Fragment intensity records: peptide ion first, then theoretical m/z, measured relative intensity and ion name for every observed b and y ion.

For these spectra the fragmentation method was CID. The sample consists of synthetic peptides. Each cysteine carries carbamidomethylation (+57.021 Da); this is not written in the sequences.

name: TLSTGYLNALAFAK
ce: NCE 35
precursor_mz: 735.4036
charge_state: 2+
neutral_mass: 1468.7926
mzs: [215.1390, 218.1499, 302.1711, 365.2183, 367.7134, 403.2187, 424.2554, 436.2554, 460.2402, 505.7871, 549.3395, 584.8217, 620.3766, 623.3035, 628.3377, 684.8797, 734.4196, 736.3876, 847.5036, 850.4305, 921.4677, 1010.5670, 1034.5516, 1067.5884, 1105.5887, 1168.6361, 1252.6572, 1255.6681, 1323.6943, 1368.7522]
intensities: [6, 4, 6, 28, 3, 3, 9, 41, 4, 1, 21, 9, 22, 9, 100, 3, 4, 1, 93, 4, 6, 54, 13, 81, 11, 44, 8, 95, 6, 1]
assignment: ["b2", "y2", "b3", "y3", "y7 2+", "b4", "y8 2+", "y4", "b5", "y9 2+", "y5", "y11 2+", "y6", "b6", "y12 2+", "y13 2+", "y7", "b7", "y8", "b8", "b9", "y9", "b10", "y10", "b11", "y11", "b12", "y12", "b13", "y13"]

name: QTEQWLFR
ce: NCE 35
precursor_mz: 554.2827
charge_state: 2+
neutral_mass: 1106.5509
mzs: [175.1190, 230.1135, 311.1790, 322.1874, 359.1561, 375.2083, 435.2714, 439.7296, 487.2147, 490.2534, 621.3508, 673.2940, 749.4093, 786.3781, 878.4519, 933.4465, 979.4996]
intensities: [15, 5, 1, 100, 6, 6, 67, 3, 3, 2, 59, 3, 16, 7, 16, 4, 1]
assignment: ["y1", "b2", "y4 2+", "y2", "b3", "y5 2+", "y3", "y6 2+", "b4", "y7 2+", "y4", "b5", "y5", "b6", "y6", "b7", "y7"]

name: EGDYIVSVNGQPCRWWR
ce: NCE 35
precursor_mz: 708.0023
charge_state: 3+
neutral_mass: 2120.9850
mzs: [274.1424, 302.0983, 352.1930, 361.1983, 432.2083, 465.1616, 480.7347, 544.7640, 547.2776, 573.2747, 578.2457, 630.2962, 677.3141, 679.8304, 723.3464, 764.3461, 772.8806, 788.3646, 829.4226, 863.4094, 863.4146, 881.4043, 910.9543, 960.4621, 968.4678, 974.4440, 977.4575, 996.9785, 1034.4789, 1088.5206, 1145.5421, 1162.5375, 1259.5851, 1259.5902, 1445.6855]
intensities: [1, 1, 1, 1, 1, 1, 8, 1, 1, 4, 4, 17, 4, 13, 72, 2, 100, 1, 21, 1, 1, 1, 5, 1, 2, 1, 1, 1, 1, 1, 1, 1, 1, 1, 1]
assignment: ["y3 2+", "b3", "y4 2+", "y2", "y5 2+", "b4", "y6 2+", "y7 2+", "y3", "y8 2+", "b5", "y9 2+", "b6", "y10 2+", "y11 2+", "b7", "y12 2+", "b14 2+", "y13 2+", "y5", "b8", "b15 2+", "y14 2+", "y6", "y15 2+", "b16 2+", "b9", "y16 2+", "b10", "y7", "y8", "b11", "y9", "b12", "y11"]

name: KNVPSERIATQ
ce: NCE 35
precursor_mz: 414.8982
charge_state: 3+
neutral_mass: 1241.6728
mzs: [122.0762, 147.0764, 220.1368, 243.1452, 248.1241, 263.6528, 294.6768, 319.1612, 328.1741, 342.2136, 359.1981, 406.2247, 432.2453, 439.2664, 451.2405, 462.7667, 498.2853, 500.7747, 548.8091, 557.7962, 588.3464, 655.3409, 717.3890, 804.4210, 811.4421, 901.4738, 924.5261, 995.5632]
intensities: [1, 7, 1, 1, 15, 1, 1, 2, 1, 1, 1, 8, 2, 1, 2, 8, 45, 1, 100, 7, 1, 1, 1, 1, 1, 1, 1, 1]
assignment: ["b2 2+", "y1", "b4 2+", "b2", "y2", "b5 2+", "y5 2+", "y3", "b6 2+", "b3", "y6 2+", "b7 2+", "y4", "b4", "y8 2+", "b8 2+", "b9 2+", "y9 2+", "b10 2+", "y10 2+", "y5", "b6", "y6", "y7", "b7", "y8", "b8", "b9"]

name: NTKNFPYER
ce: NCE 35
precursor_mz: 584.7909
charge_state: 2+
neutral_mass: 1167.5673
mzs: [175.1190, 216.0979, 303.1557, 304.1616, 344.1928, 356.1767, 413.1981, 433.2138, 458.2358, 467.2249, 477.2456, 527.7695, 564.2776, 605.3042, 702.3569, 711.3461, 825.3890, 865.4203, 953.4839, 994.4629, 1054.5316]
intensities: [3, 4, 1, 2, 4, 1, 1, 1, 13, 3, 57, 24, 57, 10, 1, 51, 100, 1, 17, 5, 1]
assignment: ["y1", "b2", "b5 2+", "y2", "b3", "y5 2+", "y6 2+", "b7 2+", "b4", "y3", "y7 2+", "y8 2+", "y4", "b5", "b6", "y5", "y6", "b7", "y7", "b8", "y8"]

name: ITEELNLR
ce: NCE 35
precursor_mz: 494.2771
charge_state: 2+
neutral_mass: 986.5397
mzs: [175.1190, 215.1390, 258.1686, 288.2030, 322.6899, 344.1816, 387.2112, 402.2459, 437.7351, 473.2242, 515.3300, 586.3083, 644.3726, 700.3512, 773.4152, 813.4352, 874.4629]
intensities: [4, 26, 1, 7, 1, 2, 5, 17, 10, 12, 18, 5, 24, 2, 100, 3, 17]
assignment: ["y1", "b2", "y4 2+", "y2", "y5 2+", "b3", "y6 2+", "y3", "y7 2+", "b4", "y4", "b5", "y5", "b6", "y6", "b7", "y7"]

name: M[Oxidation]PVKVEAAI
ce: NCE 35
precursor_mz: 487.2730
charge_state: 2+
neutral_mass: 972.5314
mzs: [203.1390, 245.0954, 274.1761, 286.1673, 344.1638, 365.2289, 386.2071, 403.2187, 421.7257, 472.2588, 502.2871, 571.3272, 630.3821, 700.3698, 729.4505, 771.4069, 826.5033, 842.4440]
intensities: [16, 14, 5, 1, 8, 2, 8, 4, 100, 11, 3, 5, 17, 11, 19, 27, 16, 55]
assignment: ["y2", "b2", "y3", "b5 2+", "b3", "y7 2+", "b7 2+", "y4", "b8 2+", "b4", "y5", "b5", "y6", "b6", "y7", "b7", "y8", "b8"]

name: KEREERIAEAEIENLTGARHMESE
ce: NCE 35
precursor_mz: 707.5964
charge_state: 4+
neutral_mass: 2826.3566
mzs: [207.6266, 235.0925, 258.1448, 272.1479, 276.8156, 287.1291, 314.5103, 338.1893, 364.1351, 381.2035, 394.6714, 404.8826, 414.7198, 415.5278, 430.1900, 447.8968, 458.5420, 458.7007, 471.2618, 485.5914, 495.1755, 496.2367, 506.7803, 509.2245, 528.6057, 543.2885, 562.9299, 565.7666, 566.6199, 571.3016, 604.3146, 606.8202, 622.7880, 629.6232, 632.2344, 637.9972, 671.3415, 672.3311, 680.6834, 719.3516, 727.8835, 732.7171, 743.8514, 762.3657, 778.4034, 788.3356, 792.4048, 805.3799, 808.3727, 822.0836, 828.4323, 849.4263, 857.4136, 859.3727, 865.0978, 894.1085, 900.4279, 905.9683, 908.4125, 916.3942, 941.5163, 943.9311, 956.4922, 985.0029, 1000.4731, 1012.5534, 1017.4418, 1020.5214, 1078.5237, 1098.5720, 1130.5259, 1141.5961, 1212.6332, 1244.5688, 1285.6168, 1297.1429, 1454.7598]
intensities: [1, 5, 1, 1, 1, 1, 1, 1, 1, 1, 1, 1, 4, 1, 1, 2, 3, 3, 1, 3, 3, 2, 2, 12, 5, 14, 1, 3, 11, 5, 10, 3, 8, 4, 12, 25, 76, 28, 3, 6, 19, 27, 2, 25, 40, 5, 49, 2, 2, 35, 4, 100, 8, 22, 88, 10, 6, 27, 3, 31, 1, 2, 3, 2, 3, 1, 26, 4, 1, 2, 2, 1, 1, 1, 1, 1, 1]
assignment: ["b3 2+", "y2", "b2", "b4 2+", "b6 3+", "y7 3+", "b7 3+", "b8 3+", "y3", "b9 3+", "y6 2+", "b10 3+", "b6 2+", "y11 3+", "y7 2+", "b11 3+", "y12 3+", "y8 2+", "b7 2+", "b12 3+", "y4", "y13 3+", "b8 2+", "y9 2+", "b13 3+", "b4", "y15 3+", "y10 2+", "b14 3+", "b9 2+", "b15 3+", "b10 2+", "y11 2+", "y17 3+", "y5", "b16 3+", "b11 2+", "b5", "b18 3+", "y19 3+", "b12 2+", "b19 3+", "y13 2+", "y20 3+", "b20 3+", "y6", "b13 2+", "y21 3+", "y14 2+", "b21 3+", "b6", "b14 2+", "y22 3+", "y7", "b22 3+", "b23 3+", "y23 3+", "b15 2+", "y16 2+", "y8", "b7", "y17 2+", "b16 2+", "b17 2+", "y18 2+", "b8", "y9", "b18 2+", "y19 2+", "b19 2+", "y10", "b9", "b10", "y11", "y22 2+", "b22 2+", "b12"]

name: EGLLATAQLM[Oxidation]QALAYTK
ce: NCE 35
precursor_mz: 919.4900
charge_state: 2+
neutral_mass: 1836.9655
mzs: [300.1554, 411.2238, 413.2395, 471.2417, 482.2609, 484.2766, 585.3243, 591.8130, 595.3450, 627.3315, 656.3614, 666.3821, 677.8554, 713.3740, 769.9160, 784.4199, 794.4407, 826.4580, 854.9688, 897.5040, 941.4761, 1044.5394, 1054.5602, 1172.5980, 1182.6188, 1243.6351, 1253.6559, 1354.7035, 1356.7191, 1425.7406, 1427.7562, 1538.8247, 1590.8196, 1691.8673, 1708.9302]
intensities: [2, 46, 3, 1, 58, 12, 9, 2, 34, 2, 14, 24, 5, 13, 23, 57, 28, 7, 3, 33, 63, 13, 65, 12, 100, 22, 86, 96, 49, 42, 43, 3, 33, 5, 1]
assignment: ["b3", "y3", "b4", "y8 2+", "y4", "b5", "b6", "y10 2+", "y5", "y11 2+", "b7", "y6", "y12 2+", "y13 2+", "y14 2+", "b8", "y7", "y15 2+", "y16 2+", "b9", "y8", "b10", "y9", "b11", "y10", "b12", "y11", "y12", "b13", "y13", "b14", "y14", "b15", "b16", "y16"]

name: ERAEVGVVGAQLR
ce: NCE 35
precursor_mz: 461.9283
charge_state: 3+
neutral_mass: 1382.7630
mzs: [143.5791, 175.1190, 179.0977, 244.1530, 272.6637, 286.1510, 288.2030, 293.1532, 322.1979, 357.1881, 371.1981, 371.7321, 400.2429, 416.2616, 420.7323, 449.2431, 449.7771, 484.7616, 486.2307, 487.2987, 514.2984, 544.3202, 548.7909, 585.2991, 605.3329, 627.8675, 642.3206, 643.3886, 741.3890, 742.4570, 799.4785, 840.4574, 897.4789, 898.5469, 968.5160, 1027.5895]
intensities: [1, 10, 1, 4, 5, 1, 8, 2, 36, 7, 36, 36, 5, 15, 100, 33, 33, 6, 2, 17, 2, 79, 8, 5, 8, 4, 6, 18, 33, 11, 1, 3, 1, 1, 1, 1]
assignment: ["b2 2+", "y1", "b3 2+", "y4 2+", "y5 2+", "b2", "y2", "b5 2+", "y6 2+", "b3", "b7 2+", "y7 2+", "y8 2+", "y3", "b8 2+", "b9 2+", "y9 2+", "b10 2+", "b4", "y4", "y10 2+", "y5", "b11 2+", "b5", "b12 2+", "y12 2+", "b6", "y6", "b7", "y7", "y8", "b8", "b9", "y9", "b10", "y10"]

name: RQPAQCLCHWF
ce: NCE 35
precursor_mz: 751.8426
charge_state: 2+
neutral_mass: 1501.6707
mzs: [285.1670, 291.1613, 352.1656, 371.1767, 381.6732, 382.2197, 427.7187, 453.2568, 489.2245, 507.7340, 561.2364, 576.2635, 581.3154, 609.7628, 649.2551, 669.3032, 673.7921, 741.3461, 762.3392, 854.4301, 922.3698, 1014.4608, 1050.4285, 1151.5197, 1218.5183, 1337.5990]
intensities: [6, 1, 7, 5, 1, 3, 5, 6, 15, 5, 4, 62, 17, 6, 14, 100, 6, 8, 2, 24, 8, 41, 2, 43, 11, 1]
assignment: ["b2", "b5 2+", "y2", "b6 2+", "y5 2+", "b3", "b7 2+", "b4", "y3", "b8 2+", "y8 2+", "b9 2+", "b5", "y9 2+", "y4", "b10 2+", "y10 2+", "b6", "y5", "b7", "y6", "b8", "y7", "b9", "y9", "b10"]

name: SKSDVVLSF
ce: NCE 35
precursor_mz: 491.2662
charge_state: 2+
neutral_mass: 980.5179
mzs: [166.0863, 216.1343, 253.1183, 259.1345, 303.1663, 365.2107, 366.2024, 408.7267, 418.1932, 465.2708, 517.2617, 564.3392, 616.3301, 679.3661, 729.4141, 766.3981, 816.4462, 894.4931]
intensities: [43, 5, 75, 1, 2, 3, 44, 31, 6, 40, 48, 2, 68, 1, 100, 10, 65, 1]
assignment: ["y1", "b2", "y2", "b5 2+", "b3", "b7 2+", "y3", "b8 2+", "b4", "y4", "b5", "y5", "b6", "y6", "b7", "y7", "b8", "y8"]